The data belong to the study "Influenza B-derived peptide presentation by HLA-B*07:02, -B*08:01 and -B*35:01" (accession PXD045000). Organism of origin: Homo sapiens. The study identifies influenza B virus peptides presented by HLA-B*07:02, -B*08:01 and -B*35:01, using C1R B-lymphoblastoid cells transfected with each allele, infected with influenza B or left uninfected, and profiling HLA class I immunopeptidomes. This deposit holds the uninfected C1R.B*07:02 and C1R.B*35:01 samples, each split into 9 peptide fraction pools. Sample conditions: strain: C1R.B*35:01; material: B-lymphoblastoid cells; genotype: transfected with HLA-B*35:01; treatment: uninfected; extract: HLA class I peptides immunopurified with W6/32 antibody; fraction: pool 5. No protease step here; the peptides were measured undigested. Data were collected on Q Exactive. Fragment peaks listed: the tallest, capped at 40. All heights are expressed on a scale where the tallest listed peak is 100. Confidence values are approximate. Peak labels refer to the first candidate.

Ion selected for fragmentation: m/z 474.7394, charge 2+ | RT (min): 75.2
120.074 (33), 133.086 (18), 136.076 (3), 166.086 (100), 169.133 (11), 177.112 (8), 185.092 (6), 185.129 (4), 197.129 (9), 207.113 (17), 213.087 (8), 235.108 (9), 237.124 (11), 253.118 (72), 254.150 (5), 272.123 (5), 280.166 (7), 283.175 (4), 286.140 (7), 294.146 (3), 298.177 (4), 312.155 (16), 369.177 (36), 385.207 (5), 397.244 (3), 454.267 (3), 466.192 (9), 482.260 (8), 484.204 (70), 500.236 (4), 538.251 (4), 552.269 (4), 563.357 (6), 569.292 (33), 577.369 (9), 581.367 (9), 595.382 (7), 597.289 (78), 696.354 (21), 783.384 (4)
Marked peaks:
y1 +F	166.086
y2 +S	253.118
b2 +DP	213.087
b3 +V	312.155
b4 +G	369.177
b5 +D	484.204
b6 +I	597.289
b7 +V	696.354
b8 +S	783.384
y2-H2O	235.108
b3-H2O	294.146
b5-H2O	466.192
a2	185.092
a6	569.292
int(PV-CO)	169.133
int(PV)	197.129
int(PVG)	254.150
int(VGD)	272.123
int(GDI)	286.140
int(VGDI)	385.207
int(PVGDI)	482.260
Proposed sequence: DPVGDIVSF
Confidence: high
Other contenders: -
Monoisotopic mass: 947.4600 Da
Precursor error: +4.5 ppm
Protein: FAS-associated factor 2 (FAF2, Q96CS3)
Location: 131-139
Protein's organism: Homo sapiens
Neutral mass: 947.464 Da
Order not shown by the fragments: D1-P2